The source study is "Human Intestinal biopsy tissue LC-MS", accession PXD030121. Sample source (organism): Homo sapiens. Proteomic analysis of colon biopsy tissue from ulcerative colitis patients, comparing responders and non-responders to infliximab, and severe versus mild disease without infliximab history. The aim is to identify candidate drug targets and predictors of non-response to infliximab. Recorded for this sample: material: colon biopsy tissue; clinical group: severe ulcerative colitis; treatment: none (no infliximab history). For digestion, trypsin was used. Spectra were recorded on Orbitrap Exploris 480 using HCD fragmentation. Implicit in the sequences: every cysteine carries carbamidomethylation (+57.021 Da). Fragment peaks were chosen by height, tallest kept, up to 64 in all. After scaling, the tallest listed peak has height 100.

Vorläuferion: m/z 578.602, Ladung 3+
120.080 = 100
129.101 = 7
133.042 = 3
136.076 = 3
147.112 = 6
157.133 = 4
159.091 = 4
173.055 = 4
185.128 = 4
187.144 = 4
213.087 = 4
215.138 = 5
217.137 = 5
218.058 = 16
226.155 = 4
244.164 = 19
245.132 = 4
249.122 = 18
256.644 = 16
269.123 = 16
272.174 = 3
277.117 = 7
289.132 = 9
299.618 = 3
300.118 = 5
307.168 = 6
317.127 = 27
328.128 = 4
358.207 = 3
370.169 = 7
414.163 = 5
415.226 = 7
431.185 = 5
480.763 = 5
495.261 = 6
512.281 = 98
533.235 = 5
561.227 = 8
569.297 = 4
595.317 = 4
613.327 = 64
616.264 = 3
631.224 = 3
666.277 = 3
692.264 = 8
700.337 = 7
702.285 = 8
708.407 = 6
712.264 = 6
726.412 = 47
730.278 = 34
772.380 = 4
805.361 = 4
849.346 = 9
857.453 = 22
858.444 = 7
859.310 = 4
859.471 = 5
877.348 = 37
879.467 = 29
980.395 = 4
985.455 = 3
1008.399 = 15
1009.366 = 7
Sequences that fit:
#1 CGVPDSGGFMLTPGNPK, probability 99%
Mods: only the fixed ones | Elemental formula: C74H116N20O24S2 | Calculated monoisotopic mass: 1732.7913 Da | Bond coverage: 11 of 16 | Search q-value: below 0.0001
Peak assignments:
120.080 = 100 <imm F>
129.101 = 7 <y1-H2O>
133.042 = 3 <a1>
136.076 = 3 <unknown>
147.112 = 6 <y1>
157.133 = 4 <unknown>
159.091 = 4 <unknown>
173.055 = 4 <unknown>
185.128 = 4 <unknown>
187.144 = 4 <internal LT-CO>
213.087 = 4 <internal PD>
215.138 = 5 <internal LT>
217.137 = 5 <internal ML-CO>
218.058 = 16 <b2>
226.155 = 4 <y2-H2O>
244.164 = 19 <y2>
245.132 = 4 <internal ML>
249.122 = 18 <unknown>
256.644 = 16 <y5²⁺>
269.123 = 16 <internal PGN>
272.174 = 3 <unknown>
277.117 = 7 <unknown>
289.132 = 9 <a3>
299.618 = 3 <unknown>
300.118 = 5 <internal PDS>
307.168 = 6 <y6²⁺>
317.127 = 27 <b3>
328.128 = 4 <unknown>
358.207 = 3 <y3>
370.169 = 7 <internal TPGN>
414.163 = 5 <internal PDSGG>
415.226 = 7 <y4>
431.185 = 5 <unknown>
480.763 = 5 <unknown>
495.261 = 6 <unknown>
512.281 = 98 <y5>
533.235 = 5 <unknown>
561.227 = 8 <internal PDSGGF>
569.297 = 4 <unknown>
595.317 = 4 <y6-H2O>
613.327 = 64 <y6>
616.264 = 3 <unknown>
631.224 = 3 <unknown>
666.277 = 3 <unknown>
692.264 = 8 <unknown>
700.337 = 7 <y14-H2O²⁺>
702.285 = 8 <a8>
708.407 = 6 <y7-H2O>
712.264 = 6 <b8-H2O>
726.412 = 47 <y7>
730.278 = 34 <b8>
772.380 = 4 <unknown>
805.361 = 4 <unknown>
849.346 = 9 <a9>
857.453 = 22 <y8>
858.444 = 7 <unknown>
859.310 = 4 <unknown>
859.471 = 5 <unknown>
877.348 = 37 <b9>
879.467 = 29 <unknown>
980.395 = 4 <unknown>
985.455 = 3 <unknown>
1008.399 = 15 <unknown>
1009.366 = 7 <unknown>